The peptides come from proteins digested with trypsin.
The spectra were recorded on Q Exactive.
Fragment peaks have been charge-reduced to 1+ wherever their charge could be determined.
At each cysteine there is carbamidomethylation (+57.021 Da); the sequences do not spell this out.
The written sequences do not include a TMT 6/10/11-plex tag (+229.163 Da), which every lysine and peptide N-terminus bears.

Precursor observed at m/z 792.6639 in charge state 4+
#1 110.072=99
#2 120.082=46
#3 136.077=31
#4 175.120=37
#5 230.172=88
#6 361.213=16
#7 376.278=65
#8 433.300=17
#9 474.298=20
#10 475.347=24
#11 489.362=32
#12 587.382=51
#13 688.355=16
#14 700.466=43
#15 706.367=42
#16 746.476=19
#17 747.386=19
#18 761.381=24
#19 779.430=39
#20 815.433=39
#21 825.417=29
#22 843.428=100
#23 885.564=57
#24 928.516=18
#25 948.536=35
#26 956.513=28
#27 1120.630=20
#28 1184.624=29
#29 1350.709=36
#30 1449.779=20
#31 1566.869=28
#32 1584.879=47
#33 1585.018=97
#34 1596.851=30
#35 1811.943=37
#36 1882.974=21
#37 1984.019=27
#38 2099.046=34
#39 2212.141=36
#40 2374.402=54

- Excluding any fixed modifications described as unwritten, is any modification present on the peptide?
  Yes, the following: oxidation on M2.

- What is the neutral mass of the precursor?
  3166.626 Da, i.e. (m/z − 1.00728) × 4.

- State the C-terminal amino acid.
  Lysine, written K.

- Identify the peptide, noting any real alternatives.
  DM(+15.99)ITHILDTASQFVSLSDSDRDVK
Posterior probability: 0.99
Other possibilities: none

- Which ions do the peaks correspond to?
  110.07: imm. H
120.08: imm. F
230.17: tag ion
376.28: y1
475.35: y2
688.36: b4-H2O
706.37: b4
746.48: y4
779.43: b5-CH4SO
815.43: a5
825.42: b5-H2O
843.43: b5
928.52: a6
948.54: y6
956.51: b6
1120.63: b8-CH4SO
1184.62: b8
1350.71: y10
1449.78: y11
1596.85: y12
1811.94: y14
1882.97: y15
1984.02: y16
2099.05: y17
2212.14: y18

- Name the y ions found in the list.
  y1, y2, y4, y6, y10, y11, y12, y14, y15, y16, y17 and y18.

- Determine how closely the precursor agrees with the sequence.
  The theoretical m/z is 792.6628, which gives an error of +1.4 ppm.

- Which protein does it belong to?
  Aspartate carbamoyltransferase catalytic subunit (pyrB, Q0K7N2), residues 28 to 51.